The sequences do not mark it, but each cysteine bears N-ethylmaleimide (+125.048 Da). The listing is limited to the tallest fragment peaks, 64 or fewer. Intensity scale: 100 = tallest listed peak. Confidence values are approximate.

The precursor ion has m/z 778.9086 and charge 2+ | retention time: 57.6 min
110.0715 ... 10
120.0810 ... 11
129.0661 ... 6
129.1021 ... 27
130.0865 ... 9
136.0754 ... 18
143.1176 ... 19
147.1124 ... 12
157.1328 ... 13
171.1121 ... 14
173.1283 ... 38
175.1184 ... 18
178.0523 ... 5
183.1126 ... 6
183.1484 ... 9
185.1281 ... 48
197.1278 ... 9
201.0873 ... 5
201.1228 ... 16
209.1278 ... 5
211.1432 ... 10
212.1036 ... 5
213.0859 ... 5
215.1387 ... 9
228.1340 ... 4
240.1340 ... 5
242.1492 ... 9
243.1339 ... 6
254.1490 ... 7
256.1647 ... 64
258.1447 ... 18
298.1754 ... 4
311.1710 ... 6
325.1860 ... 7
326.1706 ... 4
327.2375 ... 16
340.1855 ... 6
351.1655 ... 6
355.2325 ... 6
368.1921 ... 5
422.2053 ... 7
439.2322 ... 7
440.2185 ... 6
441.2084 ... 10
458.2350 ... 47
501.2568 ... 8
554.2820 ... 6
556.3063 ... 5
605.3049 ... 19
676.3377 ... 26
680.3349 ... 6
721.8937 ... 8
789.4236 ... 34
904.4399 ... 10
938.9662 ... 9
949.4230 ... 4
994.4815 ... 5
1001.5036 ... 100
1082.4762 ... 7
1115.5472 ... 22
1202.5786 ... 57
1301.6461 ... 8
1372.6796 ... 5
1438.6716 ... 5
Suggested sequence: IAAVSNPDIAFPGER
Confidence: very strong, 99%
PTMs: none
Calculated mass: 1555.7995 Da
Matched intensity: 65%
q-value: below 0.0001
Neutral mass: 1555.803 Da
Labelled peaks: [(1001.5036, "y9"), (256.1647, "b3"), (1202.5786, "y11"), (185.1281, "b2"), (458.2350, "y4"), (789.4236, "y7"), (676.3377, "y6"), (1115.5472, "y10"), (605.3049, "y5"), (143.1176, "internal-AV-CO"), (175.1184, "y1"), (258.1447, "internal-AVS"), (327.2375, "a4"), (171.1121, "internal-AV"), (157.1328, "a2"), (120.0810, "F immonium"), (441.2084, "y4-NH3"), (242.1492, "internal-AAV"), (501.2568, "y9^2+"), (1301.6461, "y12"), (355.2325, "b4"), (212.1036, "internal-NP"), (556.3063, "b6"), (240.1340, "internal-AVS-H2O"), (213.0859, "internal-PD"), (1372.6796, "y13"), (326.1706, "internal-PDI")]

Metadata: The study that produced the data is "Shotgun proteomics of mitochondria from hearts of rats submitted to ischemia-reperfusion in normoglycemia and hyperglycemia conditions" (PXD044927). The origin of the sample is Rattus norvegicus. Sample conditions: material: cardiac mitochondria; treatment: ex vivo ischemia-reperfusion; medium: hyperglycemic Krebs-Henseleit buffer. Proteins were subjected to digestion with trypsin. What were the spectra measured on? Q Exactive HF.